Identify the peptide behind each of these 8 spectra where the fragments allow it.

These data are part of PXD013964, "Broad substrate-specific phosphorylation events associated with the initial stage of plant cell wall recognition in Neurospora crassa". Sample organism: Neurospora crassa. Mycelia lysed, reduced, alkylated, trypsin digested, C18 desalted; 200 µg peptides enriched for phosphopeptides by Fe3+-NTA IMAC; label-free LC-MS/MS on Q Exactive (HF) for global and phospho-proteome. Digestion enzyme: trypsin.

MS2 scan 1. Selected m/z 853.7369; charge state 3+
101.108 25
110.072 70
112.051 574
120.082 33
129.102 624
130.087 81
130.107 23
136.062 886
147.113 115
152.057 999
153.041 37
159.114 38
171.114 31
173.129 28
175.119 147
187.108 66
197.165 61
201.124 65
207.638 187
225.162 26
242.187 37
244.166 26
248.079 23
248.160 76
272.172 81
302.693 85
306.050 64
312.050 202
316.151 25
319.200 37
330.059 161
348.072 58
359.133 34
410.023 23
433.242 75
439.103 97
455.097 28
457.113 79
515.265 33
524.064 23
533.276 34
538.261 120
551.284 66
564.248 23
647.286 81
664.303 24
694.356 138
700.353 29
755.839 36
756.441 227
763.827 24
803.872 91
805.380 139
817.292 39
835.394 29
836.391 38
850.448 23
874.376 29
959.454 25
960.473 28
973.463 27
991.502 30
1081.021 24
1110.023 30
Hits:
1) KLSVSGNNEQARDS(+79.97)GAETSINATK at M+2 (45%)
2) KLSVSGNNEQARDSGAETS(+79.97)INATK at M+2 (15%)
3) KLSVSGNNEQARDSGAET(+79.97)SINATK at M+2 (10%)
4) KLS(+79.97)VSGNNEQARDSGAETSINATK at M+2 (10%)
5) something unlisted (20%)
From protein: HTH La-type RNA-binding domain-containing protein (NCU02720, Q7SGC9) | Observed mass: 2558.189 Da (M+2 peak)
Matched peaks (best match):
ion	m/z
y1	147.113
y2	248.160
y3	319.200
y4	433.242
y10	991.502
b2	242.187
b13^2+	700.353
y1-18	129.102
y1-17	130.087
b2-17	225.162
a1	101.108
y1-18 iso1	130.107

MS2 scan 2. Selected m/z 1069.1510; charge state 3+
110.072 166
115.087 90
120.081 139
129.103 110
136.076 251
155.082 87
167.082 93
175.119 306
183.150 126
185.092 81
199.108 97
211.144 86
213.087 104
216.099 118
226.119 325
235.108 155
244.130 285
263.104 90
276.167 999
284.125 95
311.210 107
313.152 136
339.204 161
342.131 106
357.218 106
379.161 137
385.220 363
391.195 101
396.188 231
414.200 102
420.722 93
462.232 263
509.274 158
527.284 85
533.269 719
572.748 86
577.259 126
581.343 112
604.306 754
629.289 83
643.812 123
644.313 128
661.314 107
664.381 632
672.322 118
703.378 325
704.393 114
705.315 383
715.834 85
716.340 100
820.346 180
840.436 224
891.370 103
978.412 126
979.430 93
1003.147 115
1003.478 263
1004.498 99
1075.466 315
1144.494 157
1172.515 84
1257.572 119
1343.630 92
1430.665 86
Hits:
1) AATISTPLSASNGLDYASQLS(+79.97)PSADGADADTR at M+2 (90%)
Elemental formula: C129H208N37O56P | Matched intensity: 38% | From protein: Protein transporter sec72 (NCU07658, Q7SAX4) | Observed mass: 3204.431 Da (M+2 peak)
Matched peaks:
ion	m/z
y1	175.119
y2	276.167
y3	391.195
y4	462.232
y5	577.259
y7	705.315
y8	820.346
y10	978.412
y11	1075.466
b3	244.130
b4	357.218
y12-98	1144.494
y12-98^2+	572.748
y13-98	1257.572
y13-98^2+	629.289
b3-18	226.119
b4-18	339.204
b6-18	527.284
a2	115.087
Y immonium	136.076

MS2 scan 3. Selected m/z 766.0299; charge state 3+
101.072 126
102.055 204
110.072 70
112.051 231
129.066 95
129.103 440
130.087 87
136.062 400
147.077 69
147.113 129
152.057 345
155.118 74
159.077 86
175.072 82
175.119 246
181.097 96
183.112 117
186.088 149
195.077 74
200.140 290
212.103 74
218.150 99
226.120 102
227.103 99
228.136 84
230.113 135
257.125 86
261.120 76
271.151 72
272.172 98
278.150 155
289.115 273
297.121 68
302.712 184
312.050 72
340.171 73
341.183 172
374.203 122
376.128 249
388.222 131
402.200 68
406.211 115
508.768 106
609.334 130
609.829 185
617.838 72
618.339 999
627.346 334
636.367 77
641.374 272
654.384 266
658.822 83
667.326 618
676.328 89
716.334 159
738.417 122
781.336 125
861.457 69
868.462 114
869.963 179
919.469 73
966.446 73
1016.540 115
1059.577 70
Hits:
1) SSNITQGQAGGAGSLGTS(+79.97)PRPSGK at M+1 (80%)
2) SSNITQGQAGGAGSLGT(+79.97)SPRPSGK at M+1 (5%)
From protein: BTB domain and ankyrin repeat containing protein (NCU04838, Q7S6J7) | Observed mass: 2295.068 Da (M+1 peak)
Matched peaks (best match):
ion	m/z
y1	147.113
y4	388.222
y6	641.374
y9	966.446
y14^2+	676.328
b2	175.072
b3	289.115
b4	402.200
y1-18	129.103
y1-17	130.087
y9-98	868.462
y14-18^2+	667.326
a2	147.077
a3	261.120
a4	374.203
internal AGG	186.088
internal GQA	257.125
Q immonium	101.072

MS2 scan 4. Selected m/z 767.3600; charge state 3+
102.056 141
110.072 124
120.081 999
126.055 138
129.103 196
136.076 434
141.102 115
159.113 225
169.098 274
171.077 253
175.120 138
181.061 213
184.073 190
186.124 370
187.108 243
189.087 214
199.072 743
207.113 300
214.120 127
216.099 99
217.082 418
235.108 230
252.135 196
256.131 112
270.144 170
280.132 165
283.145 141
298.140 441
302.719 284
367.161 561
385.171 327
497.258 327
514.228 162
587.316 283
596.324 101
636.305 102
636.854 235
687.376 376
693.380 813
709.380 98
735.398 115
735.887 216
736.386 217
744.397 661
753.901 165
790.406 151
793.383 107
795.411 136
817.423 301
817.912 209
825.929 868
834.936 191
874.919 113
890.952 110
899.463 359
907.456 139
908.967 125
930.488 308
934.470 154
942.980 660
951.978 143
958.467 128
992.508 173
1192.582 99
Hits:
1) ESVSFYNTVSRPAS(+79.97)PVGGHRA at M+2 (95%)
Elemental formula: C96H149N30O34P | Matched intensity: 65% | From protein: Glutamate 5-kinase (pro-4, Q7RYM2) | Observed mass: 2299.058 Da (M+2 peak)
Matched peaks:
ion	m/z
y5	497.258
y6	596.324
y7	693.380
y12^2+	636.305
y15^2+	793.383
y16^2+	874.919
b2	217.082
y10-98	930.488
y12-98^2+	587.316
y13-98^2+	636.854
y14-98^2+	687.376
y15-98^2+	744.397
y16-98^2+	825.929
y17-98^2+	899.463
y18-98^2+	942.980
y19-98^2+	992.508
b2-18	199.072
b3-18	298.140
b4-18	385.171
a1	102.056
a2	189.087
internal PA-28	141.102
internal SV-28	159.113
internal PA	169.098
internal SV	187.108
internal SF-28	207.113
internal VGG	214.120
internal NT	216.099
internal SF	235.108
H immonium	110.072
F immonium	120.081
Y immonium	136.076

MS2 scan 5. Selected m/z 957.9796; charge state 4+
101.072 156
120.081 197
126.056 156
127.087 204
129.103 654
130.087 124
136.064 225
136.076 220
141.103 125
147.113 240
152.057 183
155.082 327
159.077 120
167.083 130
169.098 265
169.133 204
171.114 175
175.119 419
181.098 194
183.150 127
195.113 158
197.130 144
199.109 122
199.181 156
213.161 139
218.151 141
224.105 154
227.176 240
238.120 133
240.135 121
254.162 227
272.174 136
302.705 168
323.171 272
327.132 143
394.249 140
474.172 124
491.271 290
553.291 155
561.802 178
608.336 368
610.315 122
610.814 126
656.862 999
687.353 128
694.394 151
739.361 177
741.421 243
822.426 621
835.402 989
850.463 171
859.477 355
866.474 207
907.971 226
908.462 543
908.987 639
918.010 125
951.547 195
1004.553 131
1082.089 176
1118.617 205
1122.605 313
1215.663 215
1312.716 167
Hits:
1) GPVS(+79.97)PAPSIQQQSKTPPVVAST(+79.97)PTPPPAKPTAPSHGR at M+1 (30%)
2) GPVS(+79.97)PAPSIQQQSKT(+79.97)PPVVASTPTPPPAKPTAPSHGR at M+1 (15%)
3) GPVS(+79.97)PAPSIQQQSKTPPVVAS(+79.97)TPTPPPAKPTAPSHGR at M+1 (15%)
4) GPVS(+79.97)PAPSIQQQSKTPPVVASTPT(+79.97)PPPAKPTAPSHGR at M+1 (10%)
5) something unlisted (30%)
Observed mass: 3827.889 Da (M+1 peak)
Matched peaks (best match):
ion	m/z
y1	175.119
y5	553.291
y8	822.426
y11	1118.617
y12	1215.663
y12^2+	608.336
y13	1312.716
y13^2+	656.862
b2	155.082
b4-98	323.171
a2	127.087
internal PPAK	394.249
Q immonium	101.072

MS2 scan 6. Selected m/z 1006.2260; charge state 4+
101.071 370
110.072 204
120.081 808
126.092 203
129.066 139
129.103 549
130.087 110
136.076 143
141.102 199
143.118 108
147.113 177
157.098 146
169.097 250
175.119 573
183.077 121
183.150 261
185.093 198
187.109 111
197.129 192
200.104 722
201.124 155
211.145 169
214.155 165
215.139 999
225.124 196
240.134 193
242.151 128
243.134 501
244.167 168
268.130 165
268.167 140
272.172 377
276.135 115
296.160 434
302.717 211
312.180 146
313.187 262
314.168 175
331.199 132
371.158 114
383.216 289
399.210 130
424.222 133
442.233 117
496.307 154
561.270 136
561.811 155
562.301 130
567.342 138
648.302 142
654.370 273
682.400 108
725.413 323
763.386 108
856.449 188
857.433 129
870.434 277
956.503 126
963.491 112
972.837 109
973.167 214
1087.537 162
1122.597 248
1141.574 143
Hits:
1) EIAQPTGDKTAAQFSVS(+79.97)PSTFQSPISSSSFMASALAHR at M+2 (25%)
2) EIAQPTGDKT(+79.97)AAQFSVSPSTFQSPISSSSFMASALAHR at M+2 (25%)
3) EIAQPT(+79.97)GDKTAAQFSVSPSTFQSPISSSSFMASALAHR at M+2 (15%)
4) EIAQPTGDKTAAQFS(+79.97)VSPSTFQSPISSSSFMASALAHR at M+2 (10%)
5) something unlisted (25%)
Observed mass: 4020.875 Da (M+2 peak)
Matched peaks (best match):
ion	m/z
y1	175.119
y2	312.180
y3	383.216
y4	496.307
y5	567.342
y6	654.370
y7	725.413
y8	856.449
b2	243.134
b3	314.168
b4	442.233
b2-18	225.124
b3-18	296.160
b4-18	424.222
b17-98^2+	857.433
a2	215.139
internal IAQ	313.187
internal PTGD	371.158
internal PSTFQ	561.270
internal PSTFQS	648.302
Q immonium	101.071
H immonium	110.072
F immonium	120.081

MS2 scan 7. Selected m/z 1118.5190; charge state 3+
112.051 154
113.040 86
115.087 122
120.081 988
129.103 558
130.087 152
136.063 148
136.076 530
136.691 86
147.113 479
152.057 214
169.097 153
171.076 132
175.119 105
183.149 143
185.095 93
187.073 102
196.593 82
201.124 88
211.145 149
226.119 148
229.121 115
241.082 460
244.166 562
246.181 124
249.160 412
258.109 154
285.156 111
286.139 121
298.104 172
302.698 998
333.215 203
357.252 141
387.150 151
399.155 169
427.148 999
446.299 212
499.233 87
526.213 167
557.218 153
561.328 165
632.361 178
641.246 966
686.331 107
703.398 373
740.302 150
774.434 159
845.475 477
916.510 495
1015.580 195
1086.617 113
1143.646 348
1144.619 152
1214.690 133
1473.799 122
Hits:
1) STSESTPT(+79.97)PTT(+79.97)PAFAATATSAAGAVAAAAADLSVK at M+1 (10%)
2) STSEST(+79.97)PT(+79.97)PTTPAFAATATSAAGAVAAAAADLSVK at M+1 (10%)
3) S(+79.97)TSEST(+79.97)PTPTTPAFAATATSAAGAVAAAAADLSVK at M+1 (5%)
4) STSEST(+79.97)PTPTT(+79.97)PAFAATATSAAGAVAAAAADLSVK at M+1 (5%)
5) something unlisted (70%)
Observed mass: 3352.535 Da (M+1 peak)
Matched peaks (best match):
ion	m/z
y1	147.113
y2	246.181
y3	333.215
y4	446.299
y5	561.328
y6	632.361
y7	703.398
y8	774.434
y9	845.475
y10	916.510
y11	1015.580
y12	1086.617
y13	1143.646
y14	1214.690
y17	1473.799
y1-18	129.103
y1-17	130.087
b2-18	171.076
b3-18	258.109
b4-18	387.150
internal AAAA	285.156
internal STP	286.139
F immonium	120.081

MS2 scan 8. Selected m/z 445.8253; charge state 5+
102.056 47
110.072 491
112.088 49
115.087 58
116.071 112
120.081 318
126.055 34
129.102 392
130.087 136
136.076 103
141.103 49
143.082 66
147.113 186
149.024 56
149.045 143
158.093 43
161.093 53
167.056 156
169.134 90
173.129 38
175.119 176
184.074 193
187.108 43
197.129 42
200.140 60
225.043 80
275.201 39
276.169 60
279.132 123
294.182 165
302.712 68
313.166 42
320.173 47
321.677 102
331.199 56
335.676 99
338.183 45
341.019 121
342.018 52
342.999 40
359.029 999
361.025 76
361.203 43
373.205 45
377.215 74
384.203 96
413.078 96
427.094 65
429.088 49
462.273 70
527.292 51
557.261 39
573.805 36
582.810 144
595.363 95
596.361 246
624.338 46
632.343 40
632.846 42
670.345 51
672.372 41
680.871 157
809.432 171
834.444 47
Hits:
1) PAHHNLPPVSSRPPPS(+79.97)PTTR (70%)
2) PAHHNLPPVSS(+79.97)RPPPSPTTR (10%)
3) PAHHNLPPVS(+79.97)SRPPPSPTTR (5%)
From protein: EF hand domain-containing protein (pef-1, V5IQJ2) | Observed mass: 2224.090 Da
Matched peaks (best match):
ion	m/z
y1	175.119
y2	276.169
y3	377.215
b5	557.261
b5^2+	279.132
b6	670.345
b6^2+	335.676
b7^2+	384.203
y1-17	158.093
y8-98	834.444
y11-98^2+	582.810
y12-98^2+	632.343
y13-98^2+	680.871
a2	141.103
internal PPV	294.182
internal PVSSR	527.292
H immonium	110.072
R-17 immonium	112.088
y12-98^2+ iso1	632.846